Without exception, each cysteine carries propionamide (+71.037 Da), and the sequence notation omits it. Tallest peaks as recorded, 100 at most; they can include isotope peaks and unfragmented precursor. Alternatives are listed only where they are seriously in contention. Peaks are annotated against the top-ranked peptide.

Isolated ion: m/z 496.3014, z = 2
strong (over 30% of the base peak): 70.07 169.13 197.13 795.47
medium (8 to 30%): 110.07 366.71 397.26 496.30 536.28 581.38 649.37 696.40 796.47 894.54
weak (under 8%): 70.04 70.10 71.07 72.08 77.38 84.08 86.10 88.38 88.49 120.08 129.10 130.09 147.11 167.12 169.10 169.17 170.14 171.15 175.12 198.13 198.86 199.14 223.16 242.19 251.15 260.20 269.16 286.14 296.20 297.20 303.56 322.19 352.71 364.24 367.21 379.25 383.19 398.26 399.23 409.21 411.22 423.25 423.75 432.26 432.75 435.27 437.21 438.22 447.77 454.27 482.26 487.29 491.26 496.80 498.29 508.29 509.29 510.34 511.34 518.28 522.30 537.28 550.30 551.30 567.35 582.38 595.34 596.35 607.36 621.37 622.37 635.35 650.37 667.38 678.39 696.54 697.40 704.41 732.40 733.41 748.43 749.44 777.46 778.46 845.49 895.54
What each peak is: 70.07 -> immonium P, 71.07 -> immonium P iso1, 72.08 -> immonium V, 84.08 -> immonium K-NH3, 86.10 -> immonium L/I, 110.07 -> immonium H, 129.10 -> y1-H2O, 130.09 -> y1-NH3, 147.11 -> y1, 169.13 -> a2, 170.14 -> a2 iso1, 171.15 -> internal VV-CO, 197.13 -> b2, 198.13 -> b2 iso1, 199.14 -> internal VV, 223.16 -> internal LH-CO, 242.19 -> y2-H2O, 251.15 -> internal LH, 260.20 -> y2, 286.14 -> internal VDA, 296.20 -> b3, 297.20 -> b3 iso1, 322.19 -> internal ALH, 364.24 -> internal LHL, 366.71 -> b7++, 367.21 -> b7++ iso1, 379.25 -> y3-H2O, 397.26 -> y3, 399.23 -> internal VDAL, 411.22 -> b4, 423.25 -> b8++, 423.75 -> b8++ iso1, 435.27 -> internal ALHL, 437.21 -> internal DALH, 438.22 -> internal DALH iso1, 447.77 -> y8++, 454.27 -> a5, 482.26 -> b5, 487.29 -> p-H2O++, 496.30 -> p++, 496.80 -> p++ iso1, 510.34 -> y4, 511.34 -> y4 iso1, 567.35 -> a6, 581.38 -> y5, 582.38 -> y5 iso1, 595.34 -> b6, 596.35 -> b6 iso1, 678.39 -> y6-H2O, 696.40 -> y6, 697.40 -> y6 iso1, 704.41 -> a7, 732.40 -> b7, 733.41 -> b7 iso1, 777.46 -> y7-H2O, 778.46 -> y7-H2O iso1, 795.47 -> y7, 796.47 -> y7 iso1, 845.49 -> b8, 894.54 -> y8, 895.54 -> y8 iso1
Likeliest peptide: PVVDALHLK
Posterior probability: 0.99
Next best: none found
Modifications: none
Theoretical neutral mass: 990.5862 Da
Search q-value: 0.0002
Source protein: N(G),N(G)-dimethylarginine dimethylaminohydrolase 1 (DDAH1, P56965)
Position in protein: 167-175
Species: Bos taurus
Observed mass: 990.588 Da
Stretches of unproven order: none

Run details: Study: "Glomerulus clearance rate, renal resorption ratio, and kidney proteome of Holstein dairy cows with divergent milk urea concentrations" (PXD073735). The specimen is from Bos taurus. Conditions of this sample: strain: German Holstein; material: kidney cortex and medulla; medium: total mixed ration, 15% crude protein. Digestion was done with trypsin. Source instrument: Q Exactive HF.